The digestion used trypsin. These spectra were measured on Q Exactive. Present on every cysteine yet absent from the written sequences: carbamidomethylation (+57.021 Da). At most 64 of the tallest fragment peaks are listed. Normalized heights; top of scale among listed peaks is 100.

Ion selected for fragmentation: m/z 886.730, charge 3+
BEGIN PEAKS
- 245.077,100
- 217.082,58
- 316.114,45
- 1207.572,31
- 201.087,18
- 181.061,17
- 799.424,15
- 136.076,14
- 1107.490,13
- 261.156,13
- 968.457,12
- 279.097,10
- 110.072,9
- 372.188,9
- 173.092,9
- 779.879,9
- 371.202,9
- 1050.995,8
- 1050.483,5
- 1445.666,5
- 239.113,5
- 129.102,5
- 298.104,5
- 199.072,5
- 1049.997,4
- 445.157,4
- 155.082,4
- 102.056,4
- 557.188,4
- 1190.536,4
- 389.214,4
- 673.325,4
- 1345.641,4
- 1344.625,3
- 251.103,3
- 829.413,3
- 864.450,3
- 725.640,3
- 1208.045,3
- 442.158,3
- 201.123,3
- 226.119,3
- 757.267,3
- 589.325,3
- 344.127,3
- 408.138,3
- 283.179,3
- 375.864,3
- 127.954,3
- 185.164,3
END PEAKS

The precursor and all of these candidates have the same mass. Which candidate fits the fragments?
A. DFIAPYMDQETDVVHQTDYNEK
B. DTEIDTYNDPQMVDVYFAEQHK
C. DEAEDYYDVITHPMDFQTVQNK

C

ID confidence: 0.99
Interpreted peaks: E immonium = 102.056; H immonium = 110.072; y1-H2O = 129.102; Y immonium = 136.076; int EA-CO = 173.092; int EA = 201.087; int TV = 201.123; a2 = 217.082; int TH = 239.113; b2 = 245.077; y2 = 261.156; int DY = 279.097; b3-H2O = 298.104; b3 = 316.114; int PMD = 344.127; y3-H2O = 371.202; y3-NH3 = 372.188; y3 = 389.214; int EDY = 408.138; int DYY = 442.158; b4 = 445.157; y5 = 589.325; y13^2 = 779.879; y14^2 = 829.413; y7 = 864.450; y16^2 = 968.457; y17^2 = 1049.997; y18^2 = 1107.490; y10-NH3 = 1190.536; y10 = 1207.572; y11 = 1344.625; y12 = 1445.666